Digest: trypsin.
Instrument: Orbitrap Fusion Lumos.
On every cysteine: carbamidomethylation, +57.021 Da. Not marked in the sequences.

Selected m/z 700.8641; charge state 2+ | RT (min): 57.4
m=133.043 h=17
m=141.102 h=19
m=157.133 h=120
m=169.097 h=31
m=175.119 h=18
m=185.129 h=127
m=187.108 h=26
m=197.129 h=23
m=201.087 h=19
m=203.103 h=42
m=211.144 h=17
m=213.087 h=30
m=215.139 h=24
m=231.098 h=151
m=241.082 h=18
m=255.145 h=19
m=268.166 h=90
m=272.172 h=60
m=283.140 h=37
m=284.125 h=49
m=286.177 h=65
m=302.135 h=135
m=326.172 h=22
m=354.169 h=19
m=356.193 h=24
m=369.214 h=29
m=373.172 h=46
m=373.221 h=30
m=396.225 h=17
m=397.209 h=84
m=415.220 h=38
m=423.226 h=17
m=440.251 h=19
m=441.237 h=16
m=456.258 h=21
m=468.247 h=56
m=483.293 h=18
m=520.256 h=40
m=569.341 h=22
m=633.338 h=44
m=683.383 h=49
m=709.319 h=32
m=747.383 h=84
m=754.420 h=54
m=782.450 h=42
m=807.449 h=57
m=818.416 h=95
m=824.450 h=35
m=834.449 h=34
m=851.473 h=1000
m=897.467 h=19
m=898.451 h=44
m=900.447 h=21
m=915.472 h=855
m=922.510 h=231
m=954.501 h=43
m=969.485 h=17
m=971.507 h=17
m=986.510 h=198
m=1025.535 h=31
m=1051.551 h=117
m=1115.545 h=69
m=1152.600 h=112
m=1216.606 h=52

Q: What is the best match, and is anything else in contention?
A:
#1 ALTEAPANLM[Oxidation]TPR	confident, 99%

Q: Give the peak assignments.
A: 851.473 y8-CH4SO, 915.472 y8, 922.510 y9-CH4SO, 986.510 y9, 231.098 internal TE, 302.135 internal TEA, 185.129 b2, 157.133 a2, 1051.551 y10-CH4SO, 1152.600 y11-CH4SO, 818.416 y7, 268.166 b3-H2O, 397.209 b4-H2O, 747.383 y6, 1115.545 y10, 286.177 b3, 272.172 y2, 468.247 b5-H2O, 754.420 y7-CH4SO, 1216.606 y11, 284.125 internal TEA-H2O, 683.383 y6-CH4SO, 633.338 y5, 898.451 y8-NH3, 203.103 internal TE-CO, 520.256 y4, 415.220 b4, 283.140 internal PAN, 169.097 internal AP, 373.221 y3, 213.087 internal TE-H2O, 356.193 y3-NH3, 215.139 internal LT, 197.129 internal LT-H2O, 569.341 y5-CH4SO, 456.258 y4-CH4SO, 141.102 internal AP-CO, 201.087 internal EA, 897.467 y8-H2O, 255.145 y2-NH3, 175.119 y1, 969.485 y9-NH3, 396.225 internal PANL

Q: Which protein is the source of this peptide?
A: Cytosol aminopeptidase domain-containing protein (g.36720, A0A1B6EUW7, Cuerna arida), residues 35 to 47; it is shared, with other genes numbering 1.

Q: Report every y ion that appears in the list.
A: y1, y2, y3, y4, y5, y6, y7, y8, y9, y10 and y11.

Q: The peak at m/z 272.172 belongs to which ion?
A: It is y2 at m/z 272.172: the last 2 residues (PR), charge 1+.

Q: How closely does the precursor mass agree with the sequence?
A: Using the theoretical m/z of 700.8638, one obtains an error of +0.5 ppm.